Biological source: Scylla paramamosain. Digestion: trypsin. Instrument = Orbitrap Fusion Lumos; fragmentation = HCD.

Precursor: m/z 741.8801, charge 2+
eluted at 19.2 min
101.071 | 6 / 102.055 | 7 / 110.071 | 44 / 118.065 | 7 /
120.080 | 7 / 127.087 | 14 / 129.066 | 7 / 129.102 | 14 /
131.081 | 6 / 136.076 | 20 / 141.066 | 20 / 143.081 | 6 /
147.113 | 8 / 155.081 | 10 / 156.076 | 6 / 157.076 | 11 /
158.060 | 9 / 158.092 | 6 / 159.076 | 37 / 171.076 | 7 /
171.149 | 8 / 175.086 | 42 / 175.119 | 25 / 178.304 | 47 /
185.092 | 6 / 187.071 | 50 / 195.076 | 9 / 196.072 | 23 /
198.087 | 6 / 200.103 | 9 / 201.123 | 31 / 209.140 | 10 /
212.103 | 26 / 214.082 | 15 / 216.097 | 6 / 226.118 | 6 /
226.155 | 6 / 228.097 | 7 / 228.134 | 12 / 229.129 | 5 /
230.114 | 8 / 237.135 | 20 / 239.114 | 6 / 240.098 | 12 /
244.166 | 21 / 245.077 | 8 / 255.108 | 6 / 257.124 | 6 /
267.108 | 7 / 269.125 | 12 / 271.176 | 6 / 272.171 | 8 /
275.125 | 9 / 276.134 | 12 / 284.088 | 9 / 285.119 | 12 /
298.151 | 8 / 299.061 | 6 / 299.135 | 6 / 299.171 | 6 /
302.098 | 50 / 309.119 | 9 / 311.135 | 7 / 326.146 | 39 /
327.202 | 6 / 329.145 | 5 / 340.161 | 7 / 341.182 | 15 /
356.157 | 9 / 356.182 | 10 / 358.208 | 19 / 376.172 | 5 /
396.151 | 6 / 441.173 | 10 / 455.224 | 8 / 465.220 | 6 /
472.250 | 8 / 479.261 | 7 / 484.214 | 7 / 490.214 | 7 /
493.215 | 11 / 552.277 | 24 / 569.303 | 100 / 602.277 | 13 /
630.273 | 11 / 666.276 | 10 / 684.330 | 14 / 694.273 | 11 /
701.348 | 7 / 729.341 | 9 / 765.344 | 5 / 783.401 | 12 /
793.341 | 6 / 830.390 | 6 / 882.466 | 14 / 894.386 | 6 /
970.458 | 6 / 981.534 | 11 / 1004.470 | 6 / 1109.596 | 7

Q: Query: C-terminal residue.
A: K (lysine).

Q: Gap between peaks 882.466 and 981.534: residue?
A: A gap of 99.068 fits valine (V), residue mass 99.068.

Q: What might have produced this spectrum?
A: GSSAAGAVVVDPNNPK
Certainty: high

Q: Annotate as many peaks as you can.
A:
m/z 129.102: y1-H2O
m/z 147.113: y1
m/z 200.103: internal AAG
m/z 212.103: internal SAA-H2O
m/z 214.082: b3-H2O
m/z 226.155: y2-H2O
m/z 228.134: internal GAV
m/z 230.114: internal SAA
m/z 244.166: y2
m/z 285.119: b4-H2O
m/z 299.171: internal AGAV
m/z 326.146: internal PNN
m/z 327.202: internal GAVV
m/z 341.182: y3-NH3
m/z 356.157: b5-H2O
m/z 358.208: y3
m/z 441.173: internal DPNN
m/z 455.224: y4-NH3
m/z 472.250: y4
m/z 484.214: b7-H2O
m/z 552.277: y5-NH3
m/z 569.303: y5
m/z 684.330: y6
m/z 783.401: y7
m/z 882.466: y8
m/z 981.534: y9
m/z 1109.596: y11

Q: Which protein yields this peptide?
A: Rho GDP-dissociation inhibitor 3 (O3P69_002348, A0AAW0V6U8), residues 75 to 90.

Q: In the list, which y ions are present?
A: y1, y2, y3, y4, y5, y6, y7, y8, y9 and y11.

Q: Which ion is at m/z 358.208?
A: Ion: y3. m/z: 358.208. Corresponds to the last 3 residues (NPK), charge 1+.